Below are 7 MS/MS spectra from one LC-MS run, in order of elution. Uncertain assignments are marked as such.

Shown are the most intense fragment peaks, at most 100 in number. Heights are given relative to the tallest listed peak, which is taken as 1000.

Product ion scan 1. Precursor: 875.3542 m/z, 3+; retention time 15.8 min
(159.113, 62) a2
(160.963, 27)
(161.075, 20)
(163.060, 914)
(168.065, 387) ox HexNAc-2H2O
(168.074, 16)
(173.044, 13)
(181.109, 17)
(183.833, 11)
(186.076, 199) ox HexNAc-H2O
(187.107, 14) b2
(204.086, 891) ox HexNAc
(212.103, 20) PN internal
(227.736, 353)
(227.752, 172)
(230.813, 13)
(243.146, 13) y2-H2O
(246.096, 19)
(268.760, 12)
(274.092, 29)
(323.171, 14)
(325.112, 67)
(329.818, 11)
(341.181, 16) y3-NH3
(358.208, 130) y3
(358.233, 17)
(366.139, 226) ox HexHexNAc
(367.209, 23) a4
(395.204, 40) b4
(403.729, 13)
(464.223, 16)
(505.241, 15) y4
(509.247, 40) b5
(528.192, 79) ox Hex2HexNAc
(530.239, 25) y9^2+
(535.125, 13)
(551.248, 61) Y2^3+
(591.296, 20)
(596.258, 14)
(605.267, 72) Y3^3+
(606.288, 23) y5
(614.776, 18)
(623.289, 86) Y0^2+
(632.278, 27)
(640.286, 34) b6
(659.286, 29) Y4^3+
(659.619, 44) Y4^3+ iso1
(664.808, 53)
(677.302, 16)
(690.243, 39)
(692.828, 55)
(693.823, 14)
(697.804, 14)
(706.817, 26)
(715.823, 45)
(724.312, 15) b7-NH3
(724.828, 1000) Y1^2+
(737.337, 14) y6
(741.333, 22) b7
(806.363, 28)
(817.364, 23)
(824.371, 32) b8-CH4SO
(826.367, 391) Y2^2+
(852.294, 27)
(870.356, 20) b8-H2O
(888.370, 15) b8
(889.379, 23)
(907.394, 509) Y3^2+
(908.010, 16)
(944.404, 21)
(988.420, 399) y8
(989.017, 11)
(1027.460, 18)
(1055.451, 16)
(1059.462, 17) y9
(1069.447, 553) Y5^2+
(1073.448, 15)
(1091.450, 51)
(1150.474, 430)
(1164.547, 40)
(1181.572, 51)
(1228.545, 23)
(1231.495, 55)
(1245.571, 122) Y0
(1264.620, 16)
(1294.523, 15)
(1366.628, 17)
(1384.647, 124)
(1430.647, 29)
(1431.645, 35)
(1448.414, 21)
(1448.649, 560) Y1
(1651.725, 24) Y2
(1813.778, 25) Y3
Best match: SVAHN[+1378.4757]MTM[+15.9949]PNK, strong, 90%
Modifications: an N-glycan of composition HexNAc2Hex6 on N5 and oxidation on M8; Theoretical neutral mass: 2623.0399 Da; Explained intensity: 66%; Backbone bonds with an ion: 7 of 10

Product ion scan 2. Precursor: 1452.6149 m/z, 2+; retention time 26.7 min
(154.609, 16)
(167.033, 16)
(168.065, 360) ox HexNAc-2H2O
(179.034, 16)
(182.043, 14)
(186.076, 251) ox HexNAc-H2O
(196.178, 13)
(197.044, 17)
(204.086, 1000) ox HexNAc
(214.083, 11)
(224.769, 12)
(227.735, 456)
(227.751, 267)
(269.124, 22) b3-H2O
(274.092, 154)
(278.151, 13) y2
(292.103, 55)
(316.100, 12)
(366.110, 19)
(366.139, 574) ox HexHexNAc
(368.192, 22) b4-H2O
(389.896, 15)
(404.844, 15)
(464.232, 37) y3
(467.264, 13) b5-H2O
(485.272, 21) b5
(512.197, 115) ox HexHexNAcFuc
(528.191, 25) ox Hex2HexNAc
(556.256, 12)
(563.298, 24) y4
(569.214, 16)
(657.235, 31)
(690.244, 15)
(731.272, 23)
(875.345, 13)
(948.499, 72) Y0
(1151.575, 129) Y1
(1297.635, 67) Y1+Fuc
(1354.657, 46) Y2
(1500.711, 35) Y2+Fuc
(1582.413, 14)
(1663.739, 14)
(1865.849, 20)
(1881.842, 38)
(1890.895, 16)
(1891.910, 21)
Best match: NATVVWMK with an N-glycan of about 1956 Da, composition not settled, strong, 90%

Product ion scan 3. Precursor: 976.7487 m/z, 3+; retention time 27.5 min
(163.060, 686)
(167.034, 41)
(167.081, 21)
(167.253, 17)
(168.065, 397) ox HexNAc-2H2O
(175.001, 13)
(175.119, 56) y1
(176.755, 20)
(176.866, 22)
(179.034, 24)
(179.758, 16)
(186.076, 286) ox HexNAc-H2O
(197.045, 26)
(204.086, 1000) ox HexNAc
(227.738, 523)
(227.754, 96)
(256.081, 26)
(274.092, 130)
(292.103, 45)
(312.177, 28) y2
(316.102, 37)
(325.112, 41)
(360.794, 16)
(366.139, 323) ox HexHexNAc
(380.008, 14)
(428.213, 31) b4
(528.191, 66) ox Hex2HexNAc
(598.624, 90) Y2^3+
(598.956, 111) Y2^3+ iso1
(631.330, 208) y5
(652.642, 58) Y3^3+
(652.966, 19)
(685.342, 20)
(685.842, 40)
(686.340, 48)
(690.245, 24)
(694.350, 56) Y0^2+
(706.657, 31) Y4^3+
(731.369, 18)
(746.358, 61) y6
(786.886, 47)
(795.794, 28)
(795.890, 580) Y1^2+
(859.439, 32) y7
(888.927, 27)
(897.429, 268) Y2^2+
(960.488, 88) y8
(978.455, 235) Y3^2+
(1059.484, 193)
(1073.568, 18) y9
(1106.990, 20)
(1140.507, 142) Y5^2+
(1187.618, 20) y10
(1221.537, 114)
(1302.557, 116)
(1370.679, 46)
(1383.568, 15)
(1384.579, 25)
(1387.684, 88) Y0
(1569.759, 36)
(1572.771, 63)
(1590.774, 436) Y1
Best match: EANLTLDGYVHR plus an N-glycan near 1541 Da; its composition is open, strong, 90%

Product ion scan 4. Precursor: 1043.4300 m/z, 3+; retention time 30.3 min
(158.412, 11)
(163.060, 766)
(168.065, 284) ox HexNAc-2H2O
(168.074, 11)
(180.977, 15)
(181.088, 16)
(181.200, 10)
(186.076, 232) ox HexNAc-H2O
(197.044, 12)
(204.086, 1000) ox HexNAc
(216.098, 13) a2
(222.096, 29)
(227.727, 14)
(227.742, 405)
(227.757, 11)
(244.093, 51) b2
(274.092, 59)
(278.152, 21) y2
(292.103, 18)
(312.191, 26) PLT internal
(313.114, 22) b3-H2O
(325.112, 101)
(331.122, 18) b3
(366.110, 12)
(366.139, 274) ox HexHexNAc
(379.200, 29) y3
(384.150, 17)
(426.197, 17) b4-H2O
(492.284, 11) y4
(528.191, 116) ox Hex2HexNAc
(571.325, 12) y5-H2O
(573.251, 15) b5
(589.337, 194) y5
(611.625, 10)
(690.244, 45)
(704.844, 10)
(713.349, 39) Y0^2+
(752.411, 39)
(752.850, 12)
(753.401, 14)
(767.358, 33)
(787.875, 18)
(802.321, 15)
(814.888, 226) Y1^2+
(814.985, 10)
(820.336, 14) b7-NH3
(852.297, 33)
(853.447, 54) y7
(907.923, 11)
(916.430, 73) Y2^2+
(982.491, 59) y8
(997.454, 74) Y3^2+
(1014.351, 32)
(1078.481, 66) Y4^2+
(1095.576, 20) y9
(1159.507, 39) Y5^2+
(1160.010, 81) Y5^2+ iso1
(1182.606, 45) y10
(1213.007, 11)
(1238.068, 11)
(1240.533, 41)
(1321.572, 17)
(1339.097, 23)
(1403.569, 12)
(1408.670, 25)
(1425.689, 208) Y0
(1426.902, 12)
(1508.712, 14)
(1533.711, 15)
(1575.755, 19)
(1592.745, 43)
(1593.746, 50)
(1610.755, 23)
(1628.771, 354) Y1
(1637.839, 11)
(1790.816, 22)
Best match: NESLETYPLTMK carrying about 1703 Da of N-glycan of unsettled composition, strong, 90%

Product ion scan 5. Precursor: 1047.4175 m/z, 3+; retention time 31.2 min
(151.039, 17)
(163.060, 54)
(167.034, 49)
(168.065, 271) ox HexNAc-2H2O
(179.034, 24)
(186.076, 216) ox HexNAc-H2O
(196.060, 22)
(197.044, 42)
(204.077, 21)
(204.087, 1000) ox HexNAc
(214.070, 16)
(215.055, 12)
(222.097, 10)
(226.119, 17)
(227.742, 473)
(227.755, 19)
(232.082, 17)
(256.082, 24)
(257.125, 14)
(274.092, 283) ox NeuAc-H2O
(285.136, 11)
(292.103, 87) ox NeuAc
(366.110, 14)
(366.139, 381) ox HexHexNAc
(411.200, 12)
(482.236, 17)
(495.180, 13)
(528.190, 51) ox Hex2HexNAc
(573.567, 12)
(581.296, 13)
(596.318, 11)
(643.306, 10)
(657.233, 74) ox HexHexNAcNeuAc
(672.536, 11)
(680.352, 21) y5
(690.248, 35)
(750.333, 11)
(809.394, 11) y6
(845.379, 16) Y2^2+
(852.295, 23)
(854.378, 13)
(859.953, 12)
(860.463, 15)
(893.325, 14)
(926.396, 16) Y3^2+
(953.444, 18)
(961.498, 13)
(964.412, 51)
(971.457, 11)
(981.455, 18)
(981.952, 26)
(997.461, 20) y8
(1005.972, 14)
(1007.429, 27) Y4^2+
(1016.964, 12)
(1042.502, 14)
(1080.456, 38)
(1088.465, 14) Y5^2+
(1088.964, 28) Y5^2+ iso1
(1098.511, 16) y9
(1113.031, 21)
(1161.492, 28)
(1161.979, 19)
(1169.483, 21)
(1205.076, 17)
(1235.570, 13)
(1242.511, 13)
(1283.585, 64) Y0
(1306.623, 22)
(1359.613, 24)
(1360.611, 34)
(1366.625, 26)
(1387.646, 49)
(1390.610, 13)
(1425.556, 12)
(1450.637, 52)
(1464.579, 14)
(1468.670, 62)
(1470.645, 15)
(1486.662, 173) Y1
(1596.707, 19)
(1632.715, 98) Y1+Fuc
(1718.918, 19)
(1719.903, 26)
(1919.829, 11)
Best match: N[+1856.6556]ATGMEVGWYR, strong, 90%
Modifications: an N-glycan of composition HexNAc3Hex5Fuc1NeuAc1 on N1; Theoretical neutral mass: 3139.2320 Da; Explained intensity: 61%; Backbone bonds with an ion: 4 of 10

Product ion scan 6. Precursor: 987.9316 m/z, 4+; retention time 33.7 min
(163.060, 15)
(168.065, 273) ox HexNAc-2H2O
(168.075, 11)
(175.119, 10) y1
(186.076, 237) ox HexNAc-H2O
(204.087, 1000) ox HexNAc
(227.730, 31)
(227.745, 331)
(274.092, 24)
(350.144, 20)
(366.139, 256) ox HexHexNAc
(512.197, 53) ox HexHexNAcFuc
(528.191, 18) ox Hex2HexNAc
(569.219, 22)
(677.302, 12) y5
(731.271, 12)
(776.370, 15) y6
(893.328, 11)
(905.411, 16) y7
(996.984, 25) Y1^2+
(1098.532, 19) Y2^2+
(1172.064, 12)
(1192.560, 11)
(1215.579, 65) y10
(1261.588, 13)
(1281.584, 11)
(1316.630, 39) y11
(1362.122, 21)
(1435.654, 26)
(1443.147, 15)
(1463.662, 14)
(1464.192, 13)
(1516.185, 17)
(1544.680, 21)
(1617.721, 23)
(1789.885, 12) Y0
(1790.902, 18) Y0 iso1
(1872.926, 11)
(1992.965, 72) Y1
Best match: FLNVTPNVEVNVEC[+57.0215]R carrying about 2159 Da of N-glycan of unsettled composition, strong, 90%

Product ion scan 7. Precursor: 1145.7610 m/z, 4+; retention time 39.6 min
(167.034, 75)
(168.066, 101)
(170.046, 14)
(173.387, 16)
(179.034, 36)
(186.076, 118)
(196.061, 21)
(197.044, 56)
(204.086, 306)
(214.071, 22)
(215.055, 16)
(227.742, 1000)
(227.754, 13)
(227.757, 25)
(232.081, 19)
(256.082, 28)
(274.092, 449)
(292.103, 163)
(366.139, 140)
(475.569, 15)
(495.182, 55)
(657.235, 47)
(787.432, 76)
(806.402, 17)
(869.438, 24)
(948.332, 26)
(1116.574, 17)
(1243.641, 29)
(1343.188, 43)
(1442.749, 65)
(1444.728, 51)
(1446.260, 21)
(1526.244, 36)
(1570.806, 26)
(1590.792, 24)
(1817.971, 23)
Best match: none found

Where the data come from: The peptides come from proteins digested with trypsin. Fragmentation = HCD.